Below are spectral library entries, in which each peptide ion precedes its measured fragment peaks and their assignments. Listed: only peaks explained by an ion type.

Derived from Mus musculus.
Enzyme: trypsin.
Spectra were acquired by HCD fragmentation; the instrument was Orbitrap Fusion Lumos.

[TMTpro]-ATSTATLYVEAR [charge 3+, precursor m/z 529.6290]
136.076|180 = Imm-Y
145.097|51 = int(TA-CO)
158.093|66 = y1-NH3
173.092|50 = int(TA)
175.119|195 = y1
187.144|131 = int(TL-CO)
215.139|47 = int(TL)
229.130|65 = y2-NH3
235.144|112 = int(YV-CO)
246.156|413 = y2
263.139|51 = int(YV)
305.215|82 = cleaved tag
375.199|190 = y3
376.252|190 = b1
459.289|51 = b2-H2O
474.268|379 = y4
477.301|200 = b2
546.320|175 = b3-H2O
564.332|231 = b3
637.332|1000 = y5
637.383|50 = a4
647.370|313 = b4-H2O
665.380|321 = b4
718.408|55 = b5-H2O
736.417|239 = b5
750.416|268 = y6
819.455|336 = b6-H2O
837.464|159 = b6
851.463|236 = y7
922.495|62 = y8
Match probability: 99%